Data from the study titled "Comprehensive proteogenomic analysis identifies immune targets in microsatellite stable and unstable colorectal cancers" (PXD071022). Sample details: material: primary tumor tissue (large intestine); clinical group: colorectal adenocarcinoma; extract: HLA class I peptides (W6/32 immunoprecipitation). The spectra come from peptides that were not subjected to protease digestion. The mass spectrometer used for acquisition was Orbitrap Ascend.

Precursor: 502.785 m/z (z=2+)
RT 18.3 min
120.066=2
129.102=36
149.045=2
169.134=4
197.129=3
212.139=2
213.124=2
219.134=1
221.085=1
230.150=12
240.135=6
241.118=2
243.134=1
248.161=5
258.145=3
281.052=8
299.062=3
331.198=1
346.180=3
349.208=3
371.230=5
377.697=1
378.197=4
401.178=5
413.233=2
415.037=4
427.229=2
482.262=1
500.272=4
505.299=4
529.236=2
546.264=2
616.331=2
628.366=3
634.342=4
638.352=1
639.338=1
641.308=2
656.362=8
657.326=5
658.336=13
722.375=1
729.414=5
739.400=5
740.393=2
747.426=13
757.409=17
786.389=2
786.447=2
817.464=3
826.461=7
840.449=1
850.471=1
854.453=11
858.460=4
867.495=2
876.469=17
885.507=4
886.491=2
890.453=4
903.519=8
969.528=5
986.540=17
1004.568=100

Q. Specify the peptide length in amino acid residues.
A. Length: 9 residues.

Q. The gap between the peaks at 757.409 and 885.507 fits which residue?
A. The gap equals 128.098 and corresponds to lysine (K), which has a residue mass of 128.095.

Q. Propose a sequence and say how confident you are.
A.
#1 KEIEGVTKT | 99%

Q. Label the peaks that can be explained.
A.
- y1+, 120.07
- y2+, 248.16
- y3+, 349.21
- y5+, 505.30
- y6+, 634.34
- y7+, 747.43
- y8+, 876.47
- b2+, 258.15
- b3+, 371.23
- b4+, 500.27
- b6+, 656.36
- b7+, 757.41
- b8+, 885.51
- y3-H2O+, 331.20
- y6-H2O+, 616.33
- y7-H2O+, 729.41
- y8-H2O+, 858.46
- b2-H2O+, 240.14
- b2-NH3+, 241.12
- b4-H2O+, 482.26
- b6-H2O+, 638.35
- b6-NH3+, 639.34
- b7-H2O+, 739.40
- b8-H2O+, 867.50
- a2+, 230.15
- a6+, 628.37
- precursor+, 1004.57

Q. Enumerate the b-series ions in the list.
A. b2, b3, b4, b6, b7 and b8.

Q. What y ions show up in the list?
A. y1, y2, y3, y5, y6, y7 and y8.

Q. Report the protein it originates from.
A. Exocyst complex component 4 (EXOC4, Q96A65), residues 546 to 554.